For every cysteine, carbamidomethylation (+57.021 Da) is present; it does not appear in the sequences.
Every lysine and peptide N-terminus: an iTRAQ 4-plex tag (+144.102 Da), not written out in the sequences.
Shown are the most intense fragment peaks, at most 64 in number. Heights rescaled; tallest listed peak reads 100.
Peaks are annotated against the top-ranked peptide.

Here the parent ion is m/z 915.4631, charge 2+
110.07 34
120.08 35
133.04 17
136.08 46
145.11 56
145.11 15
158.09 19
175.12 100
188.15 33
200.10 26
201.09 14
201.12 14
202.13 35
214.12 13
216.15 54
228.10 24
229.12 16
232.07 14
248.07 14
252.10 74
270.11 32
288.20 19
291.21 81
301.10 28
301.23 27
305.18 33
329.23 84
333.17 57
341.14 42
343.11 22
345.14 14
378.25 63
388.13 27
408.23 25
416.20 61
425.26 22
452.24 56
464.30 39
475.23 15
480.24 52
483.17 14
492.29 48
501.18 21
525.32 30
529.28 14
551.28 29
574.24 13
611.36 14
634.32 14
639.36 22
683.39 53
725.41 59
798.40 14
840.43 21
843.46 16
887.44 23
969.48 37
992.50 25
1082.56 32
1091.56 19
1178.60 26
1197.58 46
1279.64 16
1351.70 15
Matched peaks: {"y1 +R": 175.12, "y9": 992.50, "y10 +V": 1091.56, "y11 +S": 1178.60, "y12 +T": 1279.64, "b1 +G": 202.13, "b2 +M": 333.17, "b3 +F": 480.24, "b4 +A": 551.28, "y1-NH3": 158.09, "b5-H2O": 634.32, "a2": 305.18, "a3": 452.24, "TEN internal": 345.14, "imm F": 120.08, "whole tag": 145.11}
Suggested sequence: GMFATSVTENVLSSSR (confidence 0.99)
Theoretical neutral mass: 1828.9111 Da
Intensity explained: 28%
Protein match: Glycerol-3-phosphate acyltransferase 1, mitochondrial (Gpam, Q61586)
Organism: Mus musculus
Neutral mass: 1828.912 Da

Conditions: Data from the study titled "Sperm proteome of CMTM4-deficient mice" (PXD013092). Origin (species): Mus musculus. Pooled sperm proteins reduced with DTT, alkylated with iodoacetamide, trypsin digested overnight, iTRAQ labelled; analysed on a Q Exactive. The sample: material: sperm; itraq mix: Cmtm4 knockout and wild type. Protein digestion was performed with trypsin. The experiment used Q Exactive as its mass spectrometer.